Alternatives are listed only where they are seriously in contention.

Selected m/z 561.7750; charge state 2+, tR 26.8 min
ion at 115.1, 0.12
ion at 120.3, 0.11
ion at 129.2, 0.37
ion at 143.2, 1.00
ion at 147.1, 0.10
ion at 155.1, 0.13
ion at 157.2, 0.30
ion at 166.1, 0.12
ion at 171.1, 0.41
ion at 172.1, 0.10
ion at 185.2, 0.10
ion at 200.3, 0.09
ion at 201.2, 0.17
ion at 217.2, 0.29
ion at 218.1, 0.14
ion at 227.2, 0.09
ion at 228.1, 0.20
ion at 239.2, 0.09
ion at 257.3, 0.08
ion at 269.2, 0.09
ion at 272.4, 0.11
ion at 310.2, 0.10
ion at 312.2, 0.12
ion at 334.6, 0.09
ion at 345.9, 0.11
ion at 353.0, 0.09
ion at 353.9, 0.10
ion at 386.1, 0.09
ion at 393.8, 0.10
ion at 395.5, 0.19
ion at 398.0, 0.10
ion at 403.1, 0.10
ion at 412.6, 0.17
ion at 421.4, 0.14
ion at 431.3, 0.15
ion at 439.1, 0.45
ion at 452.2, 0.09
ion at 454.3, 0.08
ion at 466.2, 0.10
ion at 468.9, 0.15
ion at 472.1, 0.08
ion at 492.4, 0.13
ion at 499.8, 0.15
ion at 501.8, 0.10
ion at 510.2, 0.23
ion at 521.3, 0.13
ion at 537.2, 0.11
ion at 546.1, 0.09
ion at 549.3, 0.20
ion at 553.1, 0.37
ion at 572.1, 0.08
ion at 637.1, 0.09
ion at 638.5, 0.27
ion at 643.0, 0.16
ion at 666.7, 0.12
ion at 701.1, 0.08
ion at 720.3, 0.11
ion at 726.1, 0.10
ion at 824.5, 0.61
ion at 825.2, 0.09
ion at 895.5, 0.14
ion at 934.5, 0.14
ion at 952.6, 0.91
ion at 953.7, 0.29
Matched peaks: {"147.1": "y1", "310.2": "y2", "439.1": "y3", "510.2": "y4", "638.5": "y6", "824.5": "y8", "895.5": "y9", "952.6": "y10", "171.1": "b2", "228.1": "b3", "129.2": "y1-H2O", "934.5": "y10-H2O", "143.2": "a2", "200.3": "a3", "553.1": "precursor-H2O(2+)", "953.7": "y10 M+1"}
Ranking:
1) AVGAGEGAAEYK, confident, 99%
Theoretical neutral mass: 1121.5353 Da
Error: +0.1 ppm
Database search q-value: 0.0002
Source protein: Probable transcriptional regulatory protein DR_2548 (DR_2548, Q9RRE4)
Protein positions: 74-85
Organism: Deinococcus radiodurans
Observed mass: 1121.535 Da

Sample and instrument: Digest: trypsin. Fragmentation by HCD. Fragments were measured at unit resolution, so match them within 0.5 m/z.